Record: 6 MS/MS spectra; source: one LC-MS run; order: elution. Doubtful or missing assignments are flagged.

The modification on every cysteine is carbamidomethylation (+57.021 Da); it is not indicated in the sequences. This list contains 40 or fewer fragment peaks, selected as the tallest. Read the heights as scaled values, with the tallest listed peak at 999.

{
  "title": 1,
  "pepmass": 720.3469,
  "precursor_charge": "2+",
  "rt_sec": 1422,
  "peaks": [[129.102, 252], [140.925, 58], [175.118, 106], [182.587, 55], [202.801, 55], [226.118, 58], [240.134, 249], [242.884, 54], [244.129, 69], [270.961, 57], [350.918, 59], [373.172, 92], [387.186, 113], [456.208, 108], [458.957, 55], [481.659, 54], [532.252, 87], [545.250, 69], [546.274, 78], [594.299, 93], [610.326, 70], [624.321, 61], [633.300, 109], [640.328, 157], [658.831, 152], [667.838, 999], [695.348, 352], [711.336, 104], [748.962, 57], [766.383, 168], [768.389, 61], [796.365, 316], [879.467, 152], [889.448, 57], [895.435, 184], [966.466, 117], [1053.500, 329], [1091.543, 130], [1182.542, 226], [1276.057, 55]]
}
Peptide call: EKESAVYTP[Oxidation]M[Oxidation]PR
Certainty: long shot, 35%
Runners-up: EKESAVYTPM[Oxidation]P[Oxidation]R - long shot, 35%; none of these - long shot, 30%
Too few site-determining ions to place the modification firmly.
Precursor neutral mass: 1438.679 Da
Peak labels for the leading candidate:
175.118,y1
240.134,b2-H2O
387.186,b3
456.208,b4-H2O
532.252,y4
545.250,b5
633.300,y5
711.336,parent-H2O++
796.365,y6
895.435,y7
966.466,y8
1053.500,y9
1182.542,y10

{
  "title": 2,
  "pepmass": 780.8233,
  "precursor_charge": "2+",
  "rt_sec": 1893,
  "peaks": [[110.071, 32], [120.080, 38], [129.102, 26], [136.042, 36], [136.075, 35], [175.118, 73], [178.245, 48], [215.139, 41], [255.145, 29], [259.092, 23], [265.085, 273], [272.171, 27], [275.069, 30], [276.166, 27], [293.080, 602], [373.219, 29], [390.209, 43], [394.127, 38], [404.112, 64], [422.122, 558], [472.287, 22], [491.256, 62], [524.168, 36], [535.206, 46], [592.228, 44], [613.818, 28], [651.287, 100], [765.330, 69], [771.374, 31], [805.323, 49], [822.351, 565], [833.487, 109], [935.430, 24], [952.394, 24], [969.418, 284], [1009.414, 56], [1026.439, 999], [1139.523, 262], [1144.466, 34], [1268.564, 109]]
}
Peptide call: M[Dioxidation]EELGFGNCTNTR
Certainty: very likely, 85%
Runners-up: none of these - long shot, 15%
Modified residues: dioxidation on M1; Backbone bonds with an ion: 11 of 12; Precursor neutral mass: 1559.632 Da
Peak labels:
120.080,imm. F
136.042,a1
175.118,y1
259.092,int(EE)
265.085,a2
275.069,b2-H2O
276.166,y2
293.080,b2
390.209,y3
394.127,a3
404.112,b3-H2O
422.122,b3
491.256,y4
535.206,b4
592.228,b5
651.287,y5
765.330,y6
805.323,y7-NH3
822.351,y7
952.394,y8-NH3
969.418,y8
1009.414,y9-NH3
1026.439,y9
1139.523,y10
1268.564,y11

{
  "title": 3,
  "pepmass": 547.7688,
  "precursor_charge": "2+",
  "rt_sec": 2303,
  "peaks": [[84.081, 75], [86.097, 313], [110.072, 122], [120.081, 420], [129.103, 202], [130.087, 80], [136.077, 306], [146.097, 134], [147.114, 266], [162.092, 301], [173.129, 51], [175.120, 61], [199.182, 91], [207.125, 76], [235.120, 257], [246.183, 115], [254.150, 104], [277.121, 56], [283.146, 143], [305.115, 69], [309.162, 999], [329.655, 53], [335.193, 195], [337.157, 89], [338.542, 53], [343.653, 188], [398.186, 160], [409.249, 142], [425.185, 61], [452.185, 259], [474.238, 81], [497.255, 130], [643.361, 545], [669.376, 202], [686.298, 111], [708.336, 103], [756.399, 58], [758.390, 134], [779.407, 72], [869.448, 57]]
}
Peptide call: [Delta:H(2)C(2)]-FYDPHYVK
Certainty: toss-up, 60%
Runners-up: none of these - toss-up, 40%
Precursor neutral mass: 1093.523 Da
Peak labels:
84.081,imm. K-NH3
110.072,imm. H
120.081,imm. F
129.103,y1-H2O
130.087,y1-NH3
136.077,imm. Y
146.097,a1
147.114,y1
207.125,int(PH-CO)
235.120,int(PH)
246.183,y2
309.162,a2
337.157,b2
343.653,b5++
398.186,int(PHY)
409.249,y3
425.185,b6++
452.185,b3
497.255,int(PHYV)
643.361,y5
686.298,b5
758.390,y6

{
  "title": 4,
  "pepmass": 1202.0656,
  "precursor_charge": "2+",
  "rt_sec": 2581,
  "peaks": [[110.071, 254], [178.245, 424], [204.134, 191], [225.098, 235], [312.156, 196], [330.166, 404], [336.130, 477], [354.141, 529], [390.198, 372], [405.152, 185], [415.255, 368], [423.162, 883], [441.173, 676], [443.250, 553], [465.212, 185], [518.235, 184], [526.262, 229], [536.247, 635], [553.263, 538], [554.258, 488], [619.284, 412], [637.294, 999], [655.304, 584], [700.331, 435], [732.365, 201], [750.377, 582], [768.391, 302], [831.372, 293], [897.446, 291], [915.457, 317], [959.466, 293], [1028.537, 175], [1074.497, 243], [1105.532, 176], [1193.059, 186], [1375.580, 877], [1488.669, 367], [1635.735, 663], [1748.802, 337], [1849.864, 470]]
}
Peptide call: ESHSITIFIGEDDKMFYGEGK
Certainty: near certain, 99%
Modified residues: none; Backbone bonds with an ion: 14 of 20; Precursor neutral mass: 2402.117 Da
Peak labels:
110.071,imm. H
204.134,y2
225.098,int(SH)
336.130,b3-H2O
354.141,b3
390.198,y4
415.255,int(SITI)
423.162,b4-H2O
441.173,b4
526.262,a5
536.247,b5-H2O
553.263,y5
554.258,b5
637.294,b6-H2O
655.304,b6
700.331,y6
750.377,b7-H2O
768.391,b7
831.372,y7
897.446,b8-H2O
915.457,b8
959.466,y8
1028.537,b9
1074.497,y9
1193.059,parent-H2O++
1375.580,y12
1488.669,y13
1635.735,y14
1849.864,y16

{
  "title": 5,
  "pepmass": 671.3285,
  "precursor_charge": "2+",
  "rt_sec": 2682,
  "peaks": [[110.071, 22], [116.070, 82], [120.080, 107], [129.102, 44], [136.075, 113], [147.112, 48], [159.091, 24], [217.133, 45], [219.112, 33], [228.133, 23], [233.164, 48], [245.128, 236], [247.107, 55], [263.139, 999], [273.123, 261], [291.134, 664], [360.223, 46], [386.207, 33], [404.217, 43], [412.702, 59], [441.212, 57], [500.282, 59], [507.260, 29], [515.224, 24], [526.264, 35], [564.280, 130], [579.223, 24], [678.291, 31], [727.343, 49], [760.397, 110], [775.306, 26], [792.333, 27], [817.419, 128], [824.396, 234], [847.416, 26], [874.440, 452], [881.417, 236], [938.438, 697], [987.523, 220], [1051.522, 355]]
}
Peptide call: [Acetyl]-TFLGGPYGM[Oxidation]NVK
Certainty: toss-up, 60%
Runners-up: none of these - toss-up, 40%
Precursor neutral mass: 1340.642 Da
Peak labels:
116.070,a1
120.080,imm. F
129.102,y1-H2O
136.075,imm. Y
147.112,y1
228.133,int(LGG)
263.139,a2
273.123,b2-H2O
291.134,b2
360.223,y3
386.207,b3-H2O
404.217,b3
412.702,y7++
441.212,y8++
500.282,y5-CH4SO
507.260,y4
526.264,y10++
564.280,y5
579.223,int(PYGM[Oxidation]N)
678.291,int(PYGM[Oxidation]NV)
727.343,y6
760.397,y7-CH4SO
817.419,y8-CH4SO
824.396,y7
874.440,y9-CH4SO
881.417,y8
938.438,y9
987.523,y10-CH4SO
1051.522,y10

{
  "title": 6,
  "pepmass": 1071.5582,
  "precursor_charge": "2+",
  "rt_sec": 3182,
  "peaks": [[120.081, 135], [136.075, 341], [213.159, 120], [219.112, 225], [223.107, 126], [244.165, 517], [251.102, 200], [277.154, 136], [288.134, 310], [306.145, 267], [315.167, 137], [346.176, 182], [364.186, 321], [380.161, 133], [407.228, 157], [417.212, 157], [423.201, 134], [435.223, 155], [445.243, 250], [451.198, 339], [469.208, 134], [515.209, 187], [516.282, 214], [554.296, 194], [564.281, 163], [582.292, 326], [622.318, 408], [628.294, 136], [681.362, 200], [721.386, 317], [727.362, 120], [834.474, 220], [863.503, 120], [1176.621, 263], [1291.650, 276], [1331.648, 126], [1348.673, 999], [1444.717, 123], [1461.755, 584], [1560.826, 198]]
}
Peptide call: AFSYLVLGN[Deamidated]GGEVIVNTYPK
Certainty: near certain, 98%
Modified residues: deamidation on N9; Backbone bonds with an ion: 13 of 19; Precursor neutral mass: 2141.102 Da
Peak labels:
120.081,imm. F
136.075,imm. Y
213.159,int(LV)
219.112,b2
223.107,int(SY-CO)
244.165,y2
251.102,int(SY)
277.154,int(YL)
288.134,b3-H2O
306.145,b3
315.167,int(VNT)
346.176,int(SYL-H2O)
364.186,int(SYL)
407.228,y3
451.198,b4-H2O
469.208,b4
554.296,a5
564.281,b5-H2O
582.292,b5
622.318,y5
681.362,b6
721.386,y6
834.474,y7
1176.621,y11
1291.650,y12
1331.648,y13-NH3
1348.673,y13
1444.717,y14-NH3
1461.755,y14
1560.826,y15

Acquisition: Biological source: Prevotella intermedia ATCC 25611 = DSM 20706. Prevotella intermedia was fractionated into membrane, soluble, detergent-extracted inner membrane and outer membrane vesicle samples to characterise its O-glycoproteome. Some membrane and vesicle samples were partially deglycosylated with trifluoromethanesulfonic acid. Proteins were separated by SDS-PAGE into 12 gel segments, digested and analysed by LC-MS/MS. Sample details: strain: ATCC 25611. The digest was prepared with trypsin. Instrument of acquisition: Orbitrap Fusion Lumos.